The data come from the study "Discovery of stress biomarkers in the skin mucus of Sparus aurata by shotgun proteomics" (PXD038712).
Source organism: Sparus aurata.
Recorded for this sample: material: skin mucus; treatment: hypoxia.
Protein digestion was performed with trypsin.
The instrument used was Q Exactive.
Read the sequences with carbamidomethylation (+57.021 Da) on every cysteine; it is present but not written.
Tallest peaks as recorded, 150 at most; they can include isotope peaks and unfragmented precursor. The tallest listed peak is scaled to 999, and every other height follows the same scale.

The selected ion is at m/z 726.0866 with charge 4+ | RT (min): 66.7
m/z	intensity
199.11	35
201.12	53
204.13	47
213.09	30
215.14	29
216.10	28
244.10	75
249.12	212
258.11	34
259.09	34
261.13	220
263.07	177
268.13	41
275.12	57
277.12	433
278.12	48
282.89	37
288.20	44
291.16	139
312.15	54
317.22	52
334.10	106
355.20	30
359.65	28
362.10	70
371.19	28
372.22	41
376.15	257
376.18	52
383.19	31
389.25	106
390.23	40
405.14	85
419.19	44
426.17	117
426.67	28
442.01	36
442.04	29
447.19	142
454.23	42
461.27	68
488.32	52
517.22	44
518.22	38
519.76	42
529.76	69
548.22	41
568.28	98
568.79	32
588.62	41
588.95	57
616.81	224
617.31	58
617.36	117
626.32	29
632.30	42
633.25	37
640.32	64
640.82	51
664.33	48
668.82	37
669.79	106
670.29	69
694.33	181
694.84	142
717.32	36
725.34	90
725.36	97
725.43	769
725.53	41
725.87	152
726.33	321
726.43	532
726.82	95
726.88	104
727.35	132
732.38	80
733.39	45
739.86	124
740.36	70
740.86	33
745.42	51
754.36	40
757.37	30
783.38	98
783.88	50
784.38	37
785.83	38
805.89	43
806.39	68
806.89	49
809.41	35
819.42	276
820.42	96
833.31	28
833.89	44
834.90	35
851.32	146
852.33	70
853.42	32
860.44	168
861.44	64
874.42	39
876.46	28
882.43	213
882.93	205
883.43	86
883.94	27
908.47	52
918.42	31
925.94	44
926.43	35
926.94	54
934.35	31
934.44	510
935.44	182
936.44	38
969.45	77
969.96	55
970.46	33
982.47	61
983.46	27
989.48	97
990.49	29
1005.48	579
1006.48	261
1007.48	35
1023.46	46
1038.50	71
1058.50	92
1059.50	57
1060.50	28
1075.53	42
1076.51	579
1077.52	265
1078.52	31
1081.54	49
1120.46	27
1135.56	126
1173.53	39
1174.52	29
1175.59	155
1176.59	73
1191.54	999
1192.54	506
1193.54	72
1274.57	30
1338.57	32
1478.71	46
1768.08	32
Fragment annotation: y3 +GLK at 317.22 | y13 at 1478.71 | y13^2 at 739.86 | y14^2 +S at 783.38 | y15^2 +T at 833.89 | y16^2 +P at 882.43 | y16^3 at 588.62 | y17^2 +S at 925.94 | y18^2 +S at 969.45 | b2 +HH at 275.12 | b5 +SDA at 548.22 | b8 +STD at 851.32 | b8^2 at 426.17 | b7-H2O^2 at 359.65 | b8-H2O at 833.31 | b10-H2O^2 at 517.22 | b11-H2O at 1120.46 | b8^2 isotope at 426.67 | y16^3 isotope at 588.95 | y13^2 isotope at 740.36 | y13^2 2nd isotope at 740.86 | y14^2 isotope at 783.88 | y14^2 2nd isotope at 784.38 | b8 isotope at 852.33 | y16^2 isotope at 882.93 | y16^2 2nd isotope at 883.43 | y16^2 3rd isotope at 883.94 | y17^2 isotope at 926.43 | y17^2 2nd isotope at 926.94 | y18^2 isotope at 969.96 | y18^2 2nd isotope at 970.46
Top candidate: HHSDASTDLSSPTSPSSQFSQREDGLK
Probability correct: 0.90
Mods: none; Elemental formula: C119H185N37O48; Theoretical neutral mass: 2900.3173 Da; Explained intensity: 13%; Bond coverage: 10 of 26; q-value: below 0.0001; Protein match: Crystallin beta-gamma domain containing 1a (crybg1a, A0A671W128); Taxon: Sparus aurata; Observed mass: 2900.317 Da; Order taken from the database: S3-A5, S6-D8, P15-D24, G25-K27